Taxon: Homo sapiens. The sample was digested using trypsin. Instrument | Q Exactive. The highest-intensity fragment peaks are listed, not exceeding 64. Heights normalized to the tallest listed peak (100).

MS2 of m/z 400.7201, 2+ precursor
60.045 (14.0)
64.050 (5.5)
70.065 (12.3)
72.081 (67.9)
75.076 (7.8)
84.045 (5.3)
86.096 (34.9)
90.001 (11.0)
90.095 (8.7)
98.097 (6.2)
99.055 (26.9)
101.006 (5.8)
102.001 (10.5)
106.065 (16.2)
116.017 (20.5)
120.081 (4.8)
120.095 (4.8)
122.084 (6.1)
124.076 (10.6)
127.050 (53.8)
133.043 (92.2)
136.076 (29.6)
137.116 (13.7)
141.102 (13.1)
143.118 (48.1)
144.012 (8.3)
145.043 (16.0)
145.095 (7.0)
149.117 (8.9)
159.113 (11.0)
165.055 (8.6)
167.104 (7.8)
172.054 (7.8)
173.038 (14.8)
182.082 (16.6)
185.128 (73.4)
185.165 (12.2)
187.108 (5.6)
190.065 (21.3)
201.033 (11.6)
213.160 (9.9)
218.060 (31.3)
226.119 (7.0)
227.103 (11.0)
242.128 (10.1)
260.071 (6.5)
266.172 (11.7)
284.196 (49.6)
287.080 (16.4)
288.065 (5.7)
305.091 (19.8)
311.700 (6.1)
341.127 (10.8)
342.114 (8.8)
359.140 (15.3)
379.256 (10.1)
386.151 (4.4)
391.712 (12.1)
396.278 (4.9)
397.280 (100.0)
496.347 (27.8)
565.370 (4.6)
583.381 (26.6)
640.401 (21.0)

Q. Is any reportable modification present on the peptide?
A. Yes, as follows: carbamidomethylation on C1 and a heavy SILAC label on R7.

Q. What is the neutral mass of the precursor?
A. 799.426 Da, i.e. (m/z − 1.00728) × 2.

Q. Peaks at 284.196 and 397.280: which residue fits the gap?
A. Difference 113.084, in line with leucine or isoleucine (L/I) (residue mass 113.084).

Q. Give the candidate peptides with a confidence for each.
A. C[+57.0215]GSVLVR[+10.0083]
Estimated probability: 99%

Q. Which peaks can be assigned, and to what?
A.
immonium S	60.045
immonium V	72.081
immonium L/I	86.096
a1	133.043
SV-CO internal	159.113
y1	185.128
VL-CO internal	185.165
SV internal	187.108
a2	190.065
VL internal	213.160
b2	218.060
y2	284.196
b3-H2O	287.080
b3	305.091
y6-H2O 2+	311.700
b4-H2O	386.151
prec-H2O 2+	391.712
y3	397.280
y4	496.347
y5-H2O	565.370
y5	583.381
y6	640.401

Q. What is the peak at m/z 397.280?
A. The ion y3 gives the peak at m/z 397.280; it corresponds to the last 3 residues (LVR), charge 1+.